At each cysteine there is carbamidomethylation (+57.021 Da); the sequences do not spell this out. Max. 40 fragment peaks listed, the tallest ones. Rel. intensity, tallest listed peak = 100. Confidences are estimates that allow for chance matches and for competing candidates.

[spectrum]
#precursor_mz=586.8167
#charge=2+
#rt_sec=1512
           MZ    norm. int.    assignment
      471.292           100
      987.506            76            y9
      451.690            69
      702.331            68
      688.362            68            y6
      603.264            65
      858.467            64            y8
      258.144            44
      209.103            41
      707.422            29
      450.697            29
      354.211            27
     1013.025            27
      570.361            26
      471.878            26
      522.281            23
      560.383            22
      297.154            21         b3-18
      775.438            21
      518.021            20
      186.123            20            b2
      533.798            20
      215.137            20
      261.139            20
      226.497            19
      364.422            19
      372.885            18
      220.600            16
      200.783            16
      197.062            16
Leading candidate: GKEGIVEVEGR [0.90]
PTMs: none
Molecular formula: C49H85N15O18
Calculated monoisotopic mass: 1171.6197 Da
Mass error: -0.7 ppm
Cleavages seen: 3 of 10
Source protein: J domain-containing protein (CTHT_0060520, G0SF21)
Order not fixed by the main ion series: G1-K2, G4-I5, V6-R11

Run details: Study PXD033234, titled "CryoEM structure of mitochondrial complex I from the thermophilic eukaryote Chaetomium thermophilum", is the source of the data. Sample: Thermochaetoides thermophila. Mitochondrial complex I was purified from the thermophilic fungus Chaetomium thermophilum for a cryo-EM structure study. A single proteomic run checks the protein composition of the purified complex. Conditions of this sample: material: purified mitochondrial complex I. Peptides were produced with trypsin as the protease. Data were collected with HCD fragmentation on Orbitrap Fusion Lumos.